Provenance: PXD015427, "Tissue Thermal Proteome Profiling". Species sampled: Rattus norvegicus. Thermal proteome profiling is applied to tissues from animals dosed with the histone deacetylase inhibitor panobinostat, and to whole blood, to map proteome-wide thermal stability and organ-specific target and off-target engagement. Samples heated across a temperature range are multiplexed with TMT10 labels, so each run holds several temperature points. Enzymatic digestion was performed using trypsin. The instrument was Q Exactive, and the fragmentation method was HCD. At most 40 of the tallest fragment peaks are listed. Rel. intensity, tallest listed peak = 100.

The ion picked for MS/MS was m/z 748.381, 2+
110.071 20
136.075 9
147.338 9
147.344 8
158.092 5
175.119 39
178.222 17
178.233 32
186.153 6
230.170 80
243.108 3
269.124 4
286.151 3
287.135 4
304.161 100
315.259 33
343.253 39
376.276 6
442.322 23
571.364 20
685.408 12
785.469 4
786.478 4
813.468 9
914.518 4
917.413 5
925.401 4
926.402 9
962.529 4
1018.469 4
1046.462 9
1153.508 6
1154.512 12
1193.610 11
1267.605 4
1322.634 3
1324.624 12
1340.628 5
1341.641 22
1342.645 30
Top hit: (tmt)-IVENQTYDER
Assignment confidence: firm, 99%
Monoisotopic mass: 1494.7517 Da | Intensity explained: 63% | Cleavages seen: 8 of 9 | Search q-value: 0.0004 | From protein: Intraflagellar transport protein 46 homolog (Ift46, A0A8L2R0P7) | Position in protein: 44-53 | Measured neutral mass: 1494.747 Da | Stretches of unproven order: Y7-D8
Fragment matches: 136.075: Imm-Y | 158.092: y1-NH3 | 175.119: y1 | 230.170: intact tag | 243.108: internal NQ | 286.151: y2-H2O | 287.135: y2-NH3 | 304.161: y2 | 315.259: a1 | 343.253: b1 | 442.322: b2 | 571.364: b3 | 685.408: b4 | 785.469: a5 | 813.468: b5 | 914.518: b6 | 925.401: y7 | 1153.508: y9